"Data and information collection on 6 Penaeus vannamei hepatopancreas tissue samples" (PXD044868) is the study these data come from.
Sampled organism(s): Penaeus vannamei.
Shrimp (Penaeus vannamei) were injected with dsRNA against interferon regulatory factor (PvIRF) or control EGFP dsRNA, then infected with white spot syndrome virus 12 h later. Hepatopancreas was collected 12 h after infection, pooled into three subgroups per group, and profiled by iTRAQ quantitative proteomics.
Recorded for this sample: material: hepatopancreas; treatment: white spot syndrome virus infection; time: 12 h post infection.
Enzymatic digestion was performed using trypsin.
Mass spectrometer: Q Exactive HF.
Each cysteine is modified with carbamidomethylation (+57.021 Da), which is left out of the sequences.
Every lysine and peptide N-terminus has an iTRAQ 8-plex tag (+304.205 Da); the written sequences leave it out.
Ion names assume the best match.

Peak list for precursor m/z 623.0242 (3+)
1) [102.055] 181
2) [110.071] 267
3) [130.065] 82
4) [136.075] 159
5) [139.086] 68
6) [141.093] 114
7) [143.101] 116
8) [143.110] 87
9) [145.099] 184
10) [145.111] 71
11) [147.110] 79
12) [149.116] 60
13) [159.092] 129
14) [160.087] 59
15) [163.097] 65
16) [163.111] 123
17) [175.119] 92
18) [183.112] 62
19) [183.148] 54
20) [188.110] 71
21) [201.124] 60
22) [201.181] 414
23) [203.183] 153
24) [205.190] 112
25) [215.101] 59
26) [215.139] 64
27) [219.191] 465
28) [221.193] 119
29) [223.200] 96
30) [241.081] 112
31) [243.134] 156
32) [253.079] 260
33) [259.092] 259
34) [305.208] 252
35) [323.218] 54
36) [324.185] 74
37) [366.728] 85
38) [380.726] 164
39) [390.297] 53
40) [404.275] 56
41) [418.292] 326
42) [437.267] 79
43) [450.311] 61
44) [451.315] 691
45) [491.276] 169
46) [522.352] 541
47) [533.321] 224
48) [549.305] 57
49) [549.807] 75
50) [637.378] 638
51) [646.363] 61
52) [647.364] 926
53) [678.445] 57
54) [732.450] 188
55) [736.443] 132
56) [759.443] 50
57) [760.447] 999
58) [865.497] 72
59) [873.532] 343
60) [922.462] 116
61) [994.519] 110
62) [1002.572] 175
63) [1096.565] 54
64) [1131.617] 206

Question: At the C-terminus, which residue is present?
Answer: K (lysine).

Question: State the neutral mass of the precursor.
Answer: Multiplying (m/z − 1.00728) by 3 gives a neutral mass of 1866.051 Da.

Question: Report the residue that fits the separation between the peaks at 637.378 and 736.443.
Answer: The spacing of 99.065 matches valine (V), whose residue mass is 99.068.

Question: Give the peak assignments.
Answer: immonium E 102.055; int. VD 215.101; int. IE-CO 215.139; int. EE-H2O 241.081; int. IE 243.134; int. EE 259.092; intact tag 305.208; a(1) 390.297; b(1) 418.292; y(1) 451.315; y(2) 522.352; b(2) 533.321; y(3) 637.378; b(3) 647.364; a(4) 732.450; y(4) 736.443; b(4) 760.447; y(5) 865.497; b(5) 873.532; y(6) 994.519; b(6) 1002.572; b(7) 1131.617

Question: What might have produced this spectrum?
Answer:
- IDNIIEEVDAK: 99%

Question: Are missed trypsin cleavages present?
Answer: None present.

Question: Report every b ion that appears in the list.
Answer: b1, b2, b3, b4, b5, b6 and b7.

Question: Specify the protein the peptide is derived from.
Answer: Uncharacterized protein (C7M84_006900, A0A423TDP7), residues 696 to 706.

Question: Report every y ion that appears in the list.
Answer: y1, y2, y3, y4, y5 and y6.